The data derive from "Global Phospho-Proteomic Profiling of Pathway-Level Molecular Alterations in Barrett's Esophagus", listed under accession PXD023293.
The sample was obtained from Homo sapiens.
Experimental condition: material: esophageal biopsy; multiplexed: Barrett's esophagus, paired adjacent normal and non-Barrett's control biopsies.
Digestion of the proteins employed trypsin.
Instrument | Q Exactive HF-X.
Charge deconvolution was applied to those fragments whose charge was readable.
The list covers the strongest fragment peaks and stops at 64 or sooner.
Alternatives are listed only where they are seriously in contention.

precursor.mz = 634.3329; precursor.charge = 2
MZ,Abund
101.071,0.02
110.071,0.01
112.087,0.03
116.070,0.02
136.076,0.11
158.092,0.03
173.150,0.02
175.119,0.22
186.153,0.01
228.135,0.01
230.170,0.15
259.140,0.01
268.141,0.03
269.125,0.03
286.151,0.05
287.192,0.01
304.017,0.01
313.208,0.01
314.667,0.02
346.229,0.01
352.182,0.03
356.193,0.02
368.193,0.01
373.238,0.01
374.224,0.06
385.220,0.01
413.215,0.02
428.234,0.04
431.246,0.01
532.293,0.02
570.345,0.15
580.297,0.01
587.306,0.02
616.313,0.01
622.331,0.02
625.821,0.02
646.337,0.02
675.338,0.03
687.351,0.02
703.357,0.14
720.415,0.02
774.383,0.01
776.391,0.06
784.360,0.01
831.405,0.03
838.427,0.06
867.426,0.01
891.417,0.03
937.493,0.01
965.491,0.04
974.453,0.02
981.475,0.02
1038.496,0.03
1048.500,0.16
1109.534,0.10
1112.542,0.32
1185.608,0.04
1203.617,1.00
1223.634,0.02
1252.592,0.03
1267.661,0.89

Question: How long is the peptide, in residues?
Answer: Residues: 10.

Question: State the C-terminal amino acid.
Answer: That is arginine (R).

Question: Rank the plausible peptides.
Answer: (+229.16)-GSGTNGYVQR
Estimated probability: 99%

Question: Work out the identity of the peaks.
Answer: 101.071 immonium Q, 112.087 immonium R-NH3, 136.076 immonium Y, 158.092 y1-NH3, 175.119 y1, 230.170 intact tag, 286.151 y2-NH3, 287.192 b1, 346.229 a2, 374.224 b2, 385.220 y3-NH3, 431.246 b3, 532.293 b4, 622.331 y5, 625.821 prec-NH3^2, 646.337 b5, 703.357 b6, 937.493 a8, 965.491 b8, 981.475 y9, 1267.661 prec

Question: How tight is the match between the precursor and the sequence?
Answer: A theoretical m/z of 634.3333 puts the error at -0.6 ppm.